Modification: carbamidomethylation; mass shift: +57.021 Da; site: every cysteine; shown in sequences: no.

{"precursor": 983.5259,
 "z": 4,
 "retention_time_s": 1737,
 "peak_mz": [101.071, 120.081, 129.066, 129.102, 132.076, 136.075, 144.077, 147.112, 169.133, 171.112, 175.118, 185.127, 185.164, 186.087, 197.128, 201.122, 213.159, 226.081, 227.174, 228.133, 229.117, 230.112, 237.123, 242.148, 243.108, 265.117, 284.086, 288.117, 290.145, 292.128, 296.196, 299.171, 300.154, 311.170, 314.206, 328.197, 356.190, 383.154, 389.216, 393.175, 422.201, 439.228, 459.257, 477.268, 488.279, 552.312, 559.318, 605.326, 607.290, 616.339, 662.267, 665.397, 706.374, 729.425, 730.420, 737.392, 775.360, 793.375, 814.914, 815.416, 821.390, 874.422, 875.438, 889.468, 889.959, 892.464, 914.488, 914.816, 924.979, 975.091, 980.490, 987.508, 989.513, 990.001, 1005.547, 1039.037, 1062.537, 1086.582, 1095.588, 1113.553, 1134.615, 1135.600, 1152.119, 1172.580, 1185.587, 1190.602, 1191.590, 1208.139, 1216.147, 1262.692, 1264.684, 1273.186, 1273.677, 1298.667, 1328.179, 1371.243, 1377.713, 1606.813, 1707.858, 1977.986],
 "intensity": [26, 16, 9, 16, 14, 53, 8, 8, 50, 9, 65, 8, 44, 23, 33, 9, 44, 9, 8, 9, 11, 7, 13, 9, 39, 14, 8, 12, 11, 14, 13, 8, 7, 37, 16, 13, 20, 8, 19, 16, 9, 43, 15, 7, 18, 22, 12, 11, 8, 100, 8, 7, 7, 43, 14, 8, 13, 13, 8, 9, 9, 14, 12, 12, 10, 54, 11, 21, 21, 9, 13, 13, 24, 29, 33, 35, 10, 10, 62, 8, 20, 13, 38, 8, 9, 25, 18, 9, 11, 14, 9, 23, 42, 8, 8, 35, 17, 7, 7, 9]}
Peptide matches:
#1 LVTYQTDALGQPVNQILVEAATDIDKELYLGAVVDR: 90%
Theoretical neutral mass: 3930.0626 Da
Matched intensity: 78%
What each peak is: 101.07 imm Q, 129.07 int(GA), 136.08 imm Y, 169.13 int(PV-CO), 171.11 int(LG), 175.12 y1, 185.13 int(AL), 185.16 a2, 186.09 int(GQ), 197.13 int(PV), 201.12 int(VT), 213.16 b2, 227.17 int(IL), 228.13 int(GAV), 229.12 int(VE), 230.11 int(QT), 237.12 int(TY-CO), 242.15 int(QI), 243.11 int(NQ), 265.12 int(TY), 288.12 int(TDA), 290.15 y2, 292.13 int(YQ), 296.20 b3-H2O, 299.17 int(LGQ), 300.15 int(DAL), 311.17 int(PVN), 314.21 b3, 356.19 int(NQI), 389.22 y3, 393.18 int(TYQ), 439.23 int(QPVN), 459.26 b4-H2O, 477.27 b4, 488.28 y4, 552.31 int(PVNQI), 559.32 y5, 605.33 b5, 616.34 y6, 665.40 int(PVNQIL), 706.37 b6, 729.43 y7, 737.39 y13-NH3++, 821.39 b7, 874.42 b8-H2O, 889.47 y16++, 914.49 y25+++, 914.82 y25+++ iso1, 924.98 y17++, 980.49 y18-H2O++, 987.51 b9-H2O, 989.51 y18++, 1039.04 y19++, 1062.54 b10, 1086.58 y20-H2O++, 1095.59 y20++, 1134.62 y10, 1152.12 y21++, 1172.58 b11-H2O, 1190.60 b11, 1216.15 y22++, 1262.69 y11, 1264.68 y23-NH3++, 1273.19 y23++, 1273.68 y23++ iso1, 1371.24 y25++, 1377.71 y12, 1977.99 y18

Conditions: Digestion of the proteins employed trypsin. MS/MS on Q Exactive HF, fragmentation by HCD.